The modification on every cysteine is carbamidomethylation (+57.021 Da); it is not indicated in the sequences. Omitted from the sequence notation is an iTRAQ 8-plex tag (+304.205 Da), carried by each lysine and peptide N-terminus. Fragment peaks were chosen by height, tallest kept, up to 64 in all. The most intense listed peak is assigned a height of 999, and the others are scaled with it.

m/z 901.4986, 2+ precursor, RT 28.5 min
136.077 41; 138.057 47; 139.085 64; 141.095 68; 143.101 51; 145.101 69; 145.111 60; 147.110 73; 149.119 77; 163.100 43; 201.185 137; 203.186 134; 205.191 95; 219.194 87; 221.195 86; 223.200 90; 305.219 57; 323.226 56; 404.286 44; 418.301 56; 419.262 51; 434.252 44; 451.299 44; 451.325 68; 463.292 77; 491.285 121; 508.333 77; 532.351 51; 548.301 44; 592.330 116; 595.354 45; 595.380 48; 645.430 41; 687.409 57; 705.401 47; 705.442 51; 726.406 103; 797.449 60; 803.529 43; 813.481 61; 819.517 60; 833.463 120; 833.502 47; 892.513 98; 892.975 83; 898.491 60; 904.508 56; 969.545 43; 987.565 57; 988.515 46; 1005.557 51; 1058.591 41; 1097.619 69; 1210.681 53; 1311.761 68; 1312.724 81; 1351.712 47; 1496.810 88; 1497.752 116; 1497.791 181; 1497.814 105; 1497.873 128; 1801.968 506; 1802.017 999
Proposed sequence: WTLQATAMSGK 99%
Molecular formula: C66[13C]14H132N20[15N]2O22S
Calculated monoisotopic mass: 1801.0018 Da
Error: -10.6 ppm
Matched intensity: 25%
Bond coverage: 9 of 10
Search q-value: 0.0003
Protein match: Solute carrier family 15 member 1 (SLC15A1, A0ABI7YPR8)
Location: 304-314
Taxon: Felis catus
Observed mass: 1800.983 Da
Residues the ladder does not order: L3-Q4
Fragment assignments:
136.077 41 [?]; 138.057 47 [?]; 139.085 64 [?]; 141.095 68 [?]; 143.101 51 [?]; 145.101 69 [?]; 145.111 60 [?]; 147.110 73 [?]; 149.119 77 [?]; 163.100 43 [?]; 201.185 137 [?]; 203.186 134 [?]; 205.191 95 [?]; 219.194 87 [?]; 221.195 86 [?]; 223.200 90 [?]; 305.219 57 [?]; 323.226 56 [?]; 404.286 44 [?]; 418.301 56 [?]; 419.262 51 [?]; 434.252 44 [?]; 451.299 44 [?]; 451.325 68 [y1]; 463.292 77 [a1]; 491.285 121 [b1]; 508.333 77 [y2]; 532.351 51 [?]; 548.301 44 [?]; 592.330 116 [b2]; 595.354 45 [?]; 595.380 48 [y3]; 645.430 41 [?]; 687.409 57 [b3-18]; 705.401 47 [?]; 705.442 51 [?]; 726.406 103 [y4]; 797.449 60 [y5]; 803.529 43 [?]; 813.481 61 [?]; 819.517 60 [?]; 833.463 120 [b4]; 833.502 47 [?]; 892.513 98 [p-18^2+]; 892.975 83 [p-17^2+]; 898.491 60 [y6]; 904.508 56 [b5]; 969.545 43 [y7]; 987.565 57 [b6-18]; 988.515 46 [b6-17]; 1005.557 51 [b6]; 1058.591 41 [b7-18]; 1097.619 69 [?]; 1210.681 53 [y9]; 1311.761 68 [?]; 1312.724 81 [?]; 1351.712 47 [b10]; 1496.810 88 [?]; 1497.752 116 [?]; 1497.791 181 [?]; 1497.814 105 [?]; 1497.873 128 [?]; 1801.968 506 [?]; 1802.017 999 [?]

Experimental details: Derived from Felis catus. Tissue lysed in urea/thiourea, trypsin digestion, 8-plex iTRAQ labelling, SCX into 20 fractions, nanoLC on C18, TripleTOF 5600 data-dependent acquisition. Recorded for this sample: time: 7 days post-infection. The protein sample was treated with trypsin for digestion. Spectra were acquired on TripleTOF 5600.